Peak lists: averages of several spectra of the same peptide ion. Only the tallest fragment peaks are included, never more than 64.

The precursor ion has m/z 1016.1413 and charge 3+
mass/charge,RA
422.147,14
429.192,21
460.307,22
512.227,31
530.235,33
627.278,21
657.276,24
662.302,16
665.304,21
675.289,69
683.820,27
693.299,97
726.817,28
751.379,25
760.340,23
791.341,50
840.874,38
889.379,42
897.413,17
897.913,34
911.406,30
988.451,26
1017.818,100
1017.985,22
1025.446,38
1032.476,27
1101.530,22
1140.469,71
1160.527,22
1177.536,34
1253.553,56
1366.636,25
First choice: EVAETYPEIQYEEVIIDNC[Carbamidomethyl]C[Carbamidomethyl]MTLVK
Probability: 0.99
Formula: C132H208N30O46S3
Bond coverage: 12 of 24
Order not fixed by the main ion series: E1-E4, P7-I9, Y11-V14, C20-M21, T22-K25
Interpreted peaks:
- 422.147: YEE internal
- 429.192: b4
- 460.307: y4
- 512.227: b5-H2O
- 530.235: b5
- 627.278: y10++
- 665.304: a6
- 675.289: b6-H2O
- 683.820: y11++
- 693.299: b6
- 751.379: y6
- 760.340: PEIQYE internal
- 911.406: y7
- 1025.446: y8
- 1032.476: b9
- 1140.469: y9
- 1160.527: b10
- 1177.536: y19++
- 1253.553: y10
- 1366.636: y11

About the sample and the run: The sample was prepared from Zea mays. Fragmentation technique: CID.